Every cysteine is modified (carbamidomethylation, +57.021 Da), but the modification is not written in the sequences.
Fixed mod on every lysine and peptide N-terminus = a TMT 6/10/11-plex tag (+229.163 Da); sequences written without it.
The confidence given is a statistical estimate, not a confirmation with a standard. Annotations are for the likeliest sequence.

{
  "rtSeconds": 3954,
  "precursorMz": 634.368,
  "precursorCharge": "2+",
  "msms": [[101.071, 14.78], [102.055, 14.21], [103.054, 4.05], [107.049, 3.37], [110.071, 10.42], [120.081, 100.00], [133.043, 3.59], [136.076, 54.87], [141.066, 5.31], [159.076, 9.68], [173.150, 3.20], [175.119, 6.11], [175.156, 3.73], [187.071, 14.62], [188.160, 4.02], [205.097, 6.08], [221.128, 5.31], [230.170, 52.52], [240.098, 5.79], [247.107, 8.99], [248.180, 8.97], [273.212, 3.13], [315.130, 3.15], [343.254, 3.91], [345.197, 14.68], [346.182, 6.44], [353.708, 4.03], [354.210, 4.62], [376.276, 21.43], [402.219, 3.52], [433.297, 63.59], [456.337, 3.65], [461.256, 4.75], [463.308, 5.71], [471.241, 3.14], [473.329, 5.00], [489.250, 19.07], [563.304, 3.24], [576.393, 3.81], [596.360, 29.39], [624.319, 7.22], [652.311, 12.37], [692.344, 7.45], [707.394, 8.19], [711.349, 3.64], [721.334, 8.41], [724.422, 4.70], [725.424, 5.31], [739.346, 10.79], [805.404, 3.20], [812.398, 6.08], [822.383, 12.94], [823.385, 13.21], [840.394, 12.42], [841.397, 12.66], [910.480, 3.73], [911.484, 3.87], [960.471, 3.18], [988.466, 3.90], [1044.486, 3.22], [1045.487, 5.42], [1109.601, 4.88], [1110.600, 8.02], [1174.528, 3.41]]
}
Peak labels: 376.276 y1, 463.308 y2, 576.393 y3, 345.197 b1, 563.304 b3, 692.344 b4, 102.055 Imm-E, 120.081 Imm-F, 230.170 cleaved tag
Best candidate: DFAEISK
Chance of being right: 45%
Lower-ranked matches: another sequence or form (prob. 55%)
Measured neutral mass: 1266.721 Da

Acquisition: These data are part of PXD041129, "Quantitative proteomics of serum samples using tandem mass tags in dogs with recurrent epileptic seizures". Sample species: Canis lupus. Conditions of this sample: material: serum. Peptides were generated by digestion with trypsin. Spectra were acquired on Q Exactive.